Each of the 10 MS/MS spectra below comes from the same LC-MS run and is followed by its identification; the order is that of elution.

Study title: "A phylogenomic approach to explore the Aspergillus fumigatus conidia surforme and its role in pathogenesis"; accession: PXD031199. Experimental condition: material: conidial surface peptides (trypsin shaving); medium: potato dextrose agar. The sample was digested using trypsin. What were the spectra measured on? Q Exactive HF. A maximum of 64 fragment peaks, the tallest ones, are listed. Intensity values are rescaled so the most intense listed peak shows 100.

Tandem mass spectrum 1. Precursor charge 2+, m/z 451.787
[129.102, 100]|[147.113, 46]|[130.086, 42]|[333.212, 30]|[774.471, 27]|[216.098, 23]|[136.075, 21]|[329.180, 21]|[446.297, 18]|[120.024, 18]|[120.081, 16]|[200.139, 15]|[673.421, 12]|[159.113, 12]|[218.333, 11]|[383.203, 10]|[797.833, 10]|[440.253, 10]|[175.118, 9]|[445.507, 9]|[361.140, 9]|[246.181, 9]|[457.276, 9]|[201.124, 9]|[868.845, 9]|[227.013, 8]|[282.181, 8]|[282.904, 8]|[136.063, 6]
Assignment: KTNLLSVK
Match confidence: very strong
Not ruled out: none in contention
Chemical formula: C40H75N11O12
Cleavages seen: 6 of 7
Residues whose order the peaks leave open: N3-L4
Assigned peaks: 129.102 [y1-H2O], 130.086 [y1-NH3], 147.113 [y1], 246.181 [y2], 329.180 [internal TNL], 333.212 [y3], 440.253 [b4-NH3], 446.297 [y4], 457.276 [b4], 673.421 [y6], 774.471 [y7]

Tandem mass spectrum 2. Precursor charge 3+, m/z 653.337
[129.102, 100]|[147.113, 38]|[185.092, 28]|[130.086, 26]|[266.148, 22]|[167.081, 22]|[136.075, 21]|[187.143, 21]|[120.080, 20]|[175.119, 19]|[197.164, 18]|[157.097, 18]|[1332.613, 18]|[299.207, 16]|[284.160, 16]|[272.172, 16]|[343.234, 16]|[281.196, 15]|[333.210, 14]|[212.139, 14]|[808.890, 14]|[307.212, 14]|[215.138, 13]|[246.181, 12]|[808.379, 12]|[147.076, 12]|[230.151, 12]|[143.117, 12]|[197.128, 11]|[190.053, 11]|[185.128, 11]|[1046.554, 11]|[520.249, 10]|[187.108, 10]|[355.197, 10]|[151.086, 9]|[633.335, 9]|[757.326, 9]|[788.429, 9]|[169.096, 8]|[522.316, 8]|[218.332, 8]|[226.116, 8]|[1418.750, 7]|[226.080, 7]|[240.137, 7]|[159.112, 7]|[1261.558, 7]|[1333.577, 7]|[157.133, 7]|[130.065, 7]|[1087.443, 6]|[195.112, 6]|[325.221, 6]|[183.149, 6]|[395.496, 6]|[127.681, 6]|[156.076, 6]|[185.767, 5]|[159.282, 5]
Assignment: KTIPSVAGDWDRSPDSVK
Match confidence: strong
Not ruled out: none in contention
Chemical formula: C85H136N24O29
Cleavages seen: 8 of 17
Residues whose order the peaks leave open: K1-T2, P4-V6, G8-D11, R12-D15
Assigned peaks: 129.102 [y1-H2O], 130.086 [y1-NH3], 147.113 [y1], 212.139 [b2-H2O], 230.151 [b2], 246.181 [y2], 266.148 [internal PSV-H2O], 284.160 [internal PSV], 325.221 [b3-H2O], 333.210 [y3], 343.234 [b3], 355.197 [internal PSVA], 788.429 [y7], 808.379 [y15++], 1261.558 [y11], 1332.613 [y12]

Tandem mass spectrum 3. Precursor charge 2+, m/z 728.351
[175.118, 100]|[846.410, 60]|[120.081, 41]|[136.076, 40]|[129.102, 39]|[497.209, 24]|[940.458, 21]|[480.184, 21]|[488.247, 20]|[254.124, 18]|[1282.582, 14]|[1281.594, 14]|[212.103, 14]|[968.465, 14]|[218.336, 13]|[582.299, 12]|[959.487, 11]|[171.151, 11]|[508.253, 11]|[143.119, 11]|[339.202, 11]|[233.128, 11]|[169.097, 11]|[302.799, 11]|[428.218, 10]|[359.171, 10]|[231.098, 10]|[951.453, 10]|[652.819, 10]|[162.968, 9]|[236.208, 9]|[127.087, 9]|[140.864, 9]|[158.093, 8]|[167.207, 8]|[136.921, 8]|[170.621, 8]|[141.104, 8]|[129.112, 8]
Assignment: [-17.0265]-QDGGRIPNFPTDR
Match confidence: strong
Not ruled out: none in contention
Chemical formula: C62H94N20O21
Cleavages seen: 4 of 12
Residues whose order the peaks leave open: Q1-R5, P7-F9, P10-D12
Assigned peaks: 120.081 [imm. F], 129.112 [imm. R], 158.093 [y1-NH3], 175.118 [y1], 212.103 [internal PN], 359.171 [internal PNF], 480.184 [b5-NH3], 488.247 [y4], 497.209 [b5], 846.410 [y7], 940.458 [a9], 959.487 [y8], 968.465 [b9], 1281.594 [b12]

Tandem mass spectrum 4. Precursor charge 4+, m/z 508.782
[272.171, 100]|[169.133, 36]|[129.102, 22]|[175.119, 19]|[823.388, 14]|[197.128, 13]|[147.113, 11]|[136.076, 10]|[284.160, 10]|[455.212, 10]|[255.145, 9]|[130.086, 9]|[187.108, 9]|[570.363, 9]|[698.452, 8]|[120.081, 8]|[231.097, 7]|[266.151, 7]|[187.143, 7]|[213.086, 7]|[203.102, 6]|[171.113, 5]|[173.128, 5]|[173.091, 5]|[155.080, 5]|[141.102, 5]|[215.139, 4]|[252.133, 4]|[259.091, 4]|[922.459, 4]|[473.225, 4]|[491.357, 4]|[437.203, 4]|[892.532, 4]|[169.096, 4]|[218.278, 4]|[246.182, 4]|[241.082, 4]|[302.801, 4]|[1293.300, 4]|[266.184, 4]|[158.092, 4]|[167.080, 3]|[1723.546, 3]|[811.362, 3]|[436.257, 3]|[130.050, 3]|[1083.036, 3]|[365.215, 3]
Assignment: EEITPATEGVLGHKGPGLVK
Match confidence: strong
Not ruled out: none in contention
Chemical formula: C90H150N24O29
Cleavages seen: 7 of 19
Residues whose order the peaks leave open: I3-T4, P5-L11, G12-H13, G15-L18
Assigned peaks: 129.102 [y1-H2O], 130.086 [y1-NH3], 147.113 [y1], 231.097 [a2], 241.082 [b2-H2O], 246.182 [y2], 259.091 [b2], 455.212 [b4-H2O], 473.225 [b4], 570.363 [y6], 698.452 [y7], 892.532 [y9]

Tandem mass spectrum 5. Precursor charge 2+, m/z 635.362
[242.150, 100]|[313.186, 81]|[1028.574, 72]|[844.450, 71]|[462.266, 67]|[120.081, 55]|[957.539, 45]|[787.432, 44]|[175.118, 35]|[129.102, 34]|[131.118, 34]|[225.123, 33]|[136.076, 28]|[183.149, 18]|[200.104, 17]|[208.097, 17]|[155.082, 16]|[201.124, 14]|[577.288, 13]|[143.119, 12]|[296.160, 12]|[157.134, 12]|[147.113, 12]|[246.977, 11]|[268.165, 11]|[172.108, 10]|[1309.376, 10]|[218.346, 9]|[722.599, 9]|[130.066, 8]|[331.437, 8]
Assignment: IQALGPIDSSIR
Match confidence: very strong
Not ruled out: none in contention
Chemical formula: C55H96N16O18
Cleavages seen: 7 of 11
Protein match: FAD-linked oxidoreductase fmqD (fmqD, Q4WLW6)
Residues whose order the peaks leave open: I1-Q2, P6-I7, S9-I11
Assigned peaks: 155.082 [internal GP], 172.108 [internal QA-CO], 175.118 [y1], 200.104 [internal QA], 201.124 [internal SI], 225.123 [b2-NH3], 242.150 [b2], 268.165 [internal LGP], 296.160 [b3-NH3], 313.186 [b3], 462.266 [y4], 577.288 [y5], 787.432 [y7], 844.450 [y8], 957.539 [y9], 1028.574 [y10]

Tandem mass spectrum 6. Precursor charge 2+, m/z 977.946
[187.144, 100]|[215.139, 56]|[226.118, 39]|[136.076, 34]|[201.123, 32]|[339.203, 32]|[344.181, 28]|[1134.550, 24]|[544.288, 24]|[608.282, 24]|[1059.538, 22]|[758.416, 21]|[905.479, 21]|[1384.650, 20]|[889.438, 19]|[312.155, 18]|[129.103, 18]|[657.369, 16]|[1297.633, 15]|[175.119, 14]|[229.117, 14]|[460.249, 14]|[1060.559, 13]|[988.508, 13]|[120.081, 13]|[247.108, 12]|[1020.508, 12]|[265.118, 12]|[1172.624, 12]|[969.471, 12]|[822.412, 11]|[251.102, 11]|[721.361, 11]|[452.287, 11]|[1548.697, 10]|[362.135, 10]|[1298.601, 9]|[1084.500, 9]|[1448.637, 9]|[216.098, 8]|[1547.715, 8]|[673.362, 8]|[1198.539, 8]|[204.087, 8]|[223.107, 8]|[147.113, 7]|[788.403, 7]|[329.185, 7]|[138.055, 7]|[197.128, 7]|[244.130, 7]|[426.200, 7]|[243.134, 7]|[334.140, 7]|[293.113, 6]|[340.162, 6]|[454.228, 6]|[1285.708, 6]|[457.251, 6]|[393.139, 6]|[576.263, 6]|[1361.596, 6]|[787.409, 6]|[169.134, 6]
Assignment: TLEYSYNDFTISQM[+15.9949]AR
Match confidence: very strong
Not ruled out: none in contention
Chemical formula: C85H127N21O30S
Cleavages seen: 11 of 15
Residues whose order the peaks leave open: T1-L2, S12-A15
Assigned peaks: 120.081 [imm. F], 136.076 [imm. Y], 175.119 [y1], 187.144 [a2], 197.128 [b2-H2O], 215.139 [b2], 344.181 [b3], 393.139 [internal YND], 457.251 [y4-CH4SO], 576.263 [b5-H2O], 608.282 [y5], 721.361 [y6], 822.412 [y7], 905.479 [y8-CH4SO], 969.471 [y8], 1020.508 [y9-CH4SO], 1084.500 [y9], 1134.550 [y10-CH4SO], 1198.539 [y10], 1361.596 [y11], 1448.637 [y12]

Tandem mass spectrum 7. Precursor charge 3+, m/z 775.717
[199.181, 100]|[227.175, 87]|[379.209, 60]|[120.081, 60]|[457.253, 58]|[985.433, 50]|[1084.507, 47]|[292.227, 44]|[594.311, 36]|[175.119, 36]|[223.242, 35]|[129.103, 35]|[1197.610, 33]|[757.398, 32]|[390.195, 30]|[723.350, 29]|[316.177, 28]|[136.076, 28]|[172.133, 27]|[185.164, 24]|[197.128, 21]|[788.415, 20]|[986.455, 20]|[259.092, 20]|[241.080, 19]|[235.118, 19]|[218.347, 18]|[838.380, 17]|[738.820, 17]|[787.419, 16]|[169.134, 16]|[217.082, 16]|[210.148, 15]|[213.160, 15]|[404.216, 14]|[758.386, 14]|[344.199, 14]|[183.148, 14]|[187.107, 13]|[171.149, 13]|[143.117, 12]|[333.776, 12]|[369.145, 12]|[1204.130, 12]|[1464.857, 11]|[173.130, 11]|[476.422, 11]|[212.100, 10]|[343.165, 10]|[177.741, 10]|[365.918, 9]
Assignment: ILVSEEEEQAIVFDEHPNAR
Match confidence: strong
Not ruled out: none in contention
Chemical formula: C101H157N27O36
Cleavages seen: 9 of 19
Protein match: Fructose-1,6-bisphosphatase (AFUA_4G11310, Q4WQ24)
Residues whose order the peaks leave open: V3-A10, P17-A19
Assigned peaks: 120.081 [imm. F], 175.119 [y1], 185.164 [internal LV-CO], 187.107 [internal VS], 199.181 [a2], 213.160 [internal LV], 217.082 [internal SE], 227.175 [b2], 235.118 [internal HP], 241.080 [internal EE-H2O], 259.092 [internal EE], 457.253 [y4], 594.311 [y5], 723.350 [y6], 838.380 [y7], 985.433 [y8], 1084.507 [y9], 1197.610 [y10]

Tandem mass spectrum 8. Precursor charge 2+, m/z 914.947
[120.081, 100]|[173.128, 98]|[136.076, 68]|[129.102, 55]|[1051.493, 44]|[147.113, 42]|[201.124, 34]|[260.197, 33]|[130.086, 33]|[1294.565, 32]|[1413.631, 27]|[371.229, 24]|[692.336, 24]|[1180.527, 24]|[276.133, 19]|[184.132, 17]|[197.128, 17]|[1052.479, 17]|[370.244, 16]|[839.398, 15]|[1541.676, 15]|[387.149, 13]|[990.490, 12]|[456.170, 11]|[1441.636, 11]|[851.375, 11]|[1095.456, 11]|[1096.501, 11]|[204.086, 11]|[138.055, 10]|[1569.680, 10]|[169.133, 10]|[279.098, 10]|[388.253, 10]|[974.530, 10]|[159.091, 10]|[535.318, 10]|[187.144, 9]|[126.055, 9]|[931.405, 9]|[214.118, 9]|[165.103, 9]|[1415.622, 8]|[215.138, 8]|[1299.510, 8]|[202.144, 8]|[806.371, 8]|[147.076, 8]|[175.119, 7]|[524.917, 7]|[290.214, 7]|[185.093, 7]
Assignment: SIYGDRFPDENFQLK
Match confidence: very strong
Not ruled out: none in contention
Chemical formula: C83H121N21O26
Cleavages seen: 9 of 14
Protein match: Peptidyl-prolyl cis-trans isomerase (AFUA_3G07430, Q4WWX5)
Residues whose order the peaks leave open: S1-I2, Y3-R6, P8-D9
Assigned peaks: 120.081 [imm. F], 129.102 [y1-H2O], 130.086 [y1-NH3], 136.076 [imm. Y], 147.113 [y1], 173.128 [a2], 201.124 [b2], 260.197 [y2], 276.133 [internal FQ], 370.244 [y3-H2O], 371.229 [y3-NH3], 388.253 [y3], 456.170 [internal PDEN], 535.318 [y4], 692.336 [b6], 806.371 [y13-NH3++], 839.398 [b7], 990.490 [y8], 1051.493 [b9], 1180.527 [b10], 1294.565 [b11], 1441.636 [b12], 1569.680 [b13]

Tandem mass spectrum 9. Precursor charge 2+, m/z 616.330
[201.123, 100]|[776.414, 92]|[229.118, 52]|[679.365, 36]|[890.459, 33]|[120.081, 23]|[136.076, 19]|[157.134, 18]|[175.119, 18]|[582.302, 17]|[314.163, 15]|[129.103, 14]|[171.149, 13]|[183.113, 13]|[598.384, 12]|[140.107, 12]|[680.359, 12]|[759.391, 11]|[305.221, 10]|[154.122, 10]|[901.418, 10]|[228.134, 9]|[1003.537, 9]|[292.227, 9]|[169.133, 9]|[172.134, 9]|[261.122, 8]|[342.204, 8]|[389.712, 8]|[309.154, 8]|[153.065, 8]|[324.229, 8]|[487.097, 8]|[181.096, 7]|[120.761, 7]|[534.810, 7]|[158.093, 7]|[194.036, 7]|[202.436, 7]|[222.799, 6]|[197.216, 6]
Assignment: DLINPPYMIR
Match confidence: very strong
Not ruled out: none in contention
Chemical formula: C56H90N14O15S
Cleavages seen: 6 of 9
Residues whose order the peaks leave open: D1-L2, Y7-I9
Assigned peaks: 136.076 [imm. Y], 158.093 [y1-NH3], 175.119 [y1], 201.123 [a2], 228.134 [internal IN], 229.118 [b2], 261.122 [internal PY], 309.154 [internal NPP], 342.204 [b3], 582.302 [y4], 679.365 [y5], 759.391 [y6-NH3], 776.414 [y6], 890.459 [y7], 1003.537 [y8]

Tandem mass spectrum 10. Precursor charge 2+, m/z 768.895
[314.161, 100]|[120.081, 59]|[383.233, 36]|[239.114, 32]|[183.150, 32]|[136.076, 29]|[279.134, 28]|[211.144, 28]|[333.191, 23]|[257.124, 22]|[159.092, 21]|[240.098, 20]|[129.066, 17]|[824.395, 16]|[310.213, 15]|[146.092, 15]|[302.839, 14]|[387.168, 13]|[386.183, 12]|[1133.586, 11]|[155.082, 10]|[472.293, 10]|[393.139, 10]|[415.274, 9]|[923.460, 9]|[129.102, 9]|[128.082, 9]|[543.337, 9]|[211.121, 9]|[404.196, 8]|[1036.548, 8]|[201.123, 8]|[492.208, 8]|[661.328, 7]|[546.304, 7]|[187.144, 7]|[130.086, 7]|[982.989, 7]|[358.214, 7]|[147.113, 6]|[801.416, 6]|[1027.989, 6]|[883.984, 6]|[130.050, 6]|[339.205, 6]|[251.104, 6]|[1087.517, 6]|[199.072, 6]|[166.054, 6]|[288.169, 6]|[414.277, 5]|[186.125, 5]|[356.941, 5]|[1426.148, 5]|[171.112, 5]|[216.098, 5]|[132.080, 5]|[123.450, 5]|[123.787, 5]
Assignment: QQFPLVYDNVWK
Match confidence: very strong
Not ruled out: none in contention
Chemical formula: C74H105N17O19
Cleavages seen: 9 of 11
Residues whose order the peaks leave open: N9-V10
Assigned peaks: 120.081 [imm. F], 129.102 [y1-H2O], 130.086 [y1-NH3], 136.076 [imm. Y], 147.113 [y1], 159.092 [imm. W], 239.114 [b2-H2O], 240.098 [b2-NH3], 257.124 [b2], 310.213 [internal PLV], 333.191 [y2], 358.214 [internal FPL], 386.183 [b3-H2O], 387.168 [b3-NH3], 393.139 [internal YDN], 404.196 [b3], 492.208 [internal VYDN], 546.304 [y4], 661.328 [y5], 824.395 [y6], 923.460 [y7], 1036.548 [y8], 1087.517 [b9-H2O], 1133.586 [y9]